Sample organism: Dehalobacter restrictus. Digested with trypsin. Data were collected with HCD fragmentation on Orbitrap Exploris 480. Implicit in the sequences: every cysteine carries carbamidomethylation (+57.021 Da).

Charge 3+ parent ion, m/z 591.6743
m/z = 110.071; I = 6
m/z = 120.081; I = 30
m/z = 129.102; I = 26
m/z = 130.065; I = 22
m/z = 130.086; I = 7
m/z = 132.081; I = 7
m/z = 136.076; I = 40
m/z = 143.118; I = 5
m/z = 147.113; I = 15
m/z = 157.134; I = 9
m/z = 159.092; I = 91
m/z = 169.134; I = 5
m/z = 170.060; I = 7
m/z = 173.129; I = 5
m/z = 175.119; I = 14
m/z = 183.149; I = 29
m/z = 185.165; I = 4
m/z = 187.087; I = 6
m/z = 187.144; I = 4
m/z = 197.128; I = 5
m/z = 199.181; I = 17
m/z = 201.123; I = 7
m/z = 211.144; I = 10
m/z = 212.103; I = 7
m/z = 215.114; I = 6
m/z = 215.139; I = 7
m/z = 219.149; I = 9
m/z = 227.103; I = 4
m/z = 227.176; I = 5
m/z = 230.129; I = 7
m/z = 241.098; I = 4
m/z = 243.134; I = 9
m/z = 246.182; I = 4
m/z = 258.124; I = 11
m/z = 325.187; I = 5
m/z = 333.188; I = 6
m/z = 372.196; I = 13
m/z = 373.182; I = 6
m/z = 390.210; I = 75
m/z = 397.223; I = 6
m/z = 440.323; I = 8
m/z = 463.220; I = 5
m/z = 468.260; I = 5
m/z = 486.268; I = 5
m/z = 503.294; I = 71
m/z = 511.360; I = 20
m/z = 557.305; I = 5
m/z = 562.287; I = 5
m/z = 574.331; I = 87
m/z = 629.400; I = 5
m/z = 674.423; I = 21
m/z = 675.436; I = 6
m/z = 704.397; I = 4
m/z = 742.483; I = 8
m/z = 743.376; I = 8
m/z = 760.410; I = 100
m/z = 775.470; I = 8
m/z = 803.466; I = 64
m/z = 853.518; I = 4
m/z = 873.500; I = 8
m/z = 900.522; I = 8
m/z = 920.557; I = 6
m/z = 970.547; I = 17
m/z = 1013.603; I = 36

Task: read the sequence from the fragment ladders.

The precursor m/z of 591.6743 at charge 3+ translates to a neutral mass of 1772.001 Da.

Stepping through the y ions from the C-terminus, beginning from water plus a proton (19.018):
y1 175.119: +156.101 = R
y3 333.188: +158.069 = a gap (could be A + S, or G + T, in either order)
y4 390.210: +57.022 = G
y5 503.294: +113.084 = L/I
y6 574.331: +71.037 = A
y7 760.410: +186.079 = W
y8 873.500: +113.090 = L/I
y9 970.547: +97.047 = P
Remainder from the last y ion to MH+: 802.46 = a stretch that the mass alone does not identify

Reading the b ions from the N-terminus, with a proton (1.007) as the start:
b ion 440.323: +439.316 = a stretch that the mass alone does not identify
b ion 511.360: +71.037 = A
b ion 674.423: +163.063 = Y
b ion 803.466: +129.043 = E
b ion 900.522: +97.056 = P
b ion 1013.603: +113.081 = L/I

These steps get as far as [gap 439.316]AYEPLWALG[gap 158.069]R, leaving the gaps open. L = Leu or Ile.

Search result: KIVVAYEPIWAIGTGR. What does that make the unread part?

KIVV weighs 439.316, for the gap of 439.316.
TG weighs 158.069, for the gap of 158.069.
Whole peptide: calculated 1771.998 Da, measured 1772.001.

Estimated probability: 99%
Annotated peaks: immonium Y (136.076); immonium W (159.092); y1 (175.119); internal-PI-CO (183.149); internal-PI (211.144); y2-NH3 (215.114); internal-EP (227.103); internal-WA-CO (230.129); internal-WA (258.124); y3 (333.188); y4-H2O (372.196); y4-NH3 (373.182); y4 (390.210); internal-PIW (397.223); b4 (440.323); internal-VAYE (463.220); internal-PIWA (468.260); y5-NH3 (486.268); y5 (503.294); b5 (511.360); y6-NH3 (557.305); y6 (574.331); b6 (674.423); y7 (760.410); a7 (775.470); b7 (803.466); y8 (873.500); b8 (900.522); y9 (970.547); b9 (1013.603)